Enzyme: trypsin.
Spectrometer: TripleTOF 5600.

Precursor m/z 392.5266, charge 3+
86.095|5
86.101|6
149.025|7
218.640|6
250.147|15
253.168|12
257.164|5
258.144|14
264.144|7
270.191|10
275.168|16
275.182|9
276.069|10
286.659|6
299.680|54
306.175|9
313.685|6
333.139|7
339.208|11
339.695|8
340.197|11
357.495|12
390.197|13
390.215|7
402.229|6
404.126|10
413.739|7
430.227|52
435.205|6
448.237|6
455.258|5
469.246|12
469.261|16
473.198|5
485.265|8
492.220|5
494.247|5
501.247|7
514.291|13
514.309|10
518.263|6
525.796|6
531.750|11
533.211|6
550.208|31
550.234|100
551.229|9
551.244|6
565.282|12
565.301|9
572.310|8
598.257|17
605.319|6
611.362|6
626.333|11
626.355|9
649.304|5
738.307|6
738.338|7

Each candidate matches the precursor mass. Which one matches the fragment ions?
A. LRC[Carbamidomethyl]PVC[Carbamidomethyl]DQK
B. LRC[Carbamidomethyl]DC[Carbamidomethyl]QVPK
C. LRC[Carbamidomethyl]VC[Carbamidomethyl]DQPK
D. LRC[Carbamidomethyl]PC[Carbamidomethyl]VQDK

Best fit: A
Totals of matched b and y ions: 8 for A, 3 for B, 3 for C and 6 for D.

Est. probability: 0.99
Identified fragments:
86.095,immonium L/I
253.168,b2-NH3+
257.164,y2-H2O+
258.144,y2-NH3+
264.144,b4++
270.191,b2+
390.197,y3+
402.229,a3+
404.126,internal C[Carbamidomethyl]DQ
430.227,b3+
531.750,y8++
533.211,y4-NH3+
550.234,y4+
626.355,b5+
649.304,y5+